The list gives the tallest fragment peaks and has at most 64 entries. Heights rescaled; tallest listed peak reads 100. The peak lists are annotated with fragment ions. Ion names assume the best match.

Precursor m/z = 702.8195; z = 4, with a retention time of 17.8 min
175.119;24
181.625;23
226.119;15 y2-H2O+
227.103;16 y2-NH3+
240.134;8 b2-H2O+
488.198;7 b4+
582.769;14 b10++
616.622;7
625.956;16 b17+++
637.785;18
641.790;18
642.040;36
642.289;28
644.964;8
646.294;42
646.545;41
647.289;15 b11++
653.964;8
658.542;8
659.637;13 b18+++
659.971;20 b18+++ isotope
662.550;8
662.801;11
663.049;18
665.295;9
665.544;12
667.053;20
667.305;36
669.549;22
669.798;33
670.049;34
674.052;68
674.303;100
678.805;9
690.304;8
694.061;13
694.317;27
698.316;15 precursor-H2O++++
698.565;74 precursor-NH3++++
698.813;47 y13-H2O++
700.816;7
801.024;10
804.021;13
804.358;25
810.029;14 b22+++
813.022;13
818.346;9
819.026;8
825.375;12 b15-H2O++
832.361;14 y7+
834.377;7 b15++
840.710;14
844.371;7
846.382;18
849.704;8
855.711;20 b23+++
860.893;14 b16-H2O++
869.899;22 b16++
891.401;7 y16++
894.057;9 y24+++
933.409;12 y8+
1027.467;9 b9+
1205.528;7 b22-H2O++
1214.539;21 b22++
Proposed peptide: KEDDSHTTLHETTATAHTYSSNHQP
ID confidence: probable, 90%
Formula: C116H174N36O46
Explained intensity: 34%
Bonds covered: 11 of 24
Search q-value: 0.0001
Neutral mass: 2807.249 Da

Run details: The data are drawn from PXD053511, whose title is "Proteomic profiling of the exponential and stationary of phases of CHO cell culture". Species sampled: Cricetulus griseus. Conditions of this sample: strain: CHO-K1GS (non-antibody producing); material: cell pellet; medium: CD FortiCHO with 4 mM L-glutamine; treatment: cycloheximide before harvest; dose: 100 µg/ml for 5 min; time: 96 h (exponential phase). Digested with trypsin. Mass spectrometer: Orbitrap Eclipse. Fragmentation method: HCD.